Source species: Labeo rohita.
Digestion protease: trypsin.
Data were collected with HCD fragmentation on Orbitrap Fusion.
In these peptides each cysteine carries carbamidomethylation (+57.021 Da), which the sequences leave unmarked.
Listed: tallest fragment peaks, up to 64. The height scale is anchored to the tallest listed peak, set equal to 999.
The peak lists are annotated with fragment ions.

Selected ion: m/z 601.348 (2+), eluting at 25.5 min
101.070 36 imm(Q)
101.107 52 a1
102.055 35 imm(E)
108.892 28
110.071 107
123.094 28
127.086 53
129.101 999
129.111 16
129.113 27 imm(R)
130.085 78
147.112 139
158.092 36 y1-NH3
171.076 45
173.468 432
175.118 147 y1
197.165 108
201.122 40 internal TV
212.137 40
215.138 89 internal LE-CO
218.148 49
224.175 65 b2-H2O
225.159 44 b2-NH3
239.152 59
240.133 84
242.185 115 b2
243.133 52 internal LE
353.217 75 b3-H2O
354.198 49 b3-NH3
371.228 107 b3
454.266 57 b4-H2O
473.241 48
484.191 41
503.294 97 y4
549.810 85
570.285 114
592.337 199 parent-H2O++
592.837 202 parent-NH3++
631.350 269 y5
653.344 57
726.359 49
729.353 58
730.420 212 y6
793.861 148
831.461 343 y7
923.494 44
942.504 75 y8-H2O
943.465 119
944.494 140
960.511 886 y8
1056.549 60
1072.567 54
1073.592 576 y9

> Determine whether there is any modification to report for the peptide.
No, none to report.

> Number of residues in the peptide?
Residues: 10.

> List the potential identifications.
KLETVQTQVR
Est. probability: 99%

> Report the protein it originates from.
Keratin, type I cytoskeletal 18 (H4Q32_022583, A0ABQ8MAT6), residues 349 to 358 (other genes whose proteins hold it: 1).

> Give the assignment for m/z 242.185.
The peak at m/z 242.185 is the ion b2, which here means the first 2 residues (KL), charge 1+.